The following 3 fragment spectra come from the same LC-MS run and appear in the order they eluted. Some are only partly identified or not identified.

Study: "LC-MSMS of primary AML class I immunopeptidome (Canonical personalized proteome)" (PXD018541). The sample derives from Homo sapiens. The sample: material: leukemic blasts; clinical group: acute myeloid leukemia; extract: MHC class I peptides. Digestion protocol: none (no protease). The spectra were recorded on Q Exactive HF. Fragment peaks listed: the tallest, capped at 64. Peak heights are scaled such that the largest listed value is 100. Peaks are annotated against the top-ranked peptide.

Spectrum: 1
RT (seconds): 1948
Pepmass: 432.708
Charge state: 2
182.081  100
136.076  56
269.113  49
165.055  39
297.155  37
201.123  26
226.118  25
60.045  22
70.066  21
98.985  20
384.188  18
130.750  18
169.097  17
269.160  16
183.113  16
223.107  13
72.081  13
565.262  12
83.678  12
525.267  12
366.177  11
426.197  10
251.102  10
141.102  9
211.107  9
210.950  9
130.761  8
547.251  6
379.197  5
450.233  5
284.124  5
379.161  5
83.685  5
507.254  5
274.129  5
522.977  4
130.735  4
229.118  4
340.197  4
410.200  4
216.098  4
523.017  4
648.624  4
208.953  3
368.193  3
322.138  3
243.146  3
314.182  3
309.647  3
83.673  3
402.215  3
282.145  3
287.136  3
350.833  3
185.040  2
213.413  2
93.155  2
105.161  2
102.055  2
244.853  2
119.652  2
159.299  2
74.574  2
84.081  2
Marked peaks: nothing assigned
Proposed sequence: unassigned

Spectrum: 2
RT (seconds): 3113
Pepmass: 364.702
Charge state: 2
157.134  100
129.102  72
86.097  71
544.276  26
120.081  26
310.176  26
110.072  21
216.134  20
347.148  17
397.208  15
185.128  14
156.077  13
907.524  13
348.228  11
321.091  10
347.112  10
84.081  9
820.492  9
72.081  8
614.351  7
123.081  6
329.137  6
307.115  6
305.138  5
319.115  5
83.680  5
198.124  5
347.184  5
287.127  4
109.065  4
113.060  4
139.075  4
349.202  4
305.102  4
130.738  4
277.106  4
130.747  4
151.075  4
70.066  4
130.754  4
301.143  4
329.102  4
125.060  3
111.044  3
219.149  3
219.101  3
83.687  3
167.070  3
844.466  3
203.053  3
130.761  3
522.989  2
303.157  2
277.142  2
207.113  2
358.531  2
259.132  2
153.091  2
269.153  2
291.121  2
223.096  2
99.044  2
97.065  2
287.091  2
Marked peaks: nothing assigned
Proposed sequence: unidentified

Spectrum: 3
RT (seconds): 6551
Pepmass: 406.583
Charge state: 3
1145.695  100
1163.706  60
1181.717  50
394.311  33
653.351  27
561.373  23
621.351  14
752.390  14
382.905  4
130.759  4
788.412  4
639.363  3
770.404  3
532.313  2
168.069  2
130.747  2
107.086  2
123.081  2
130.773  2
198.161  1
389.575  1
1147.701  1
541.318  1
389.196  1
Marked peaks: nothing assigned
Proposed sequence: unknown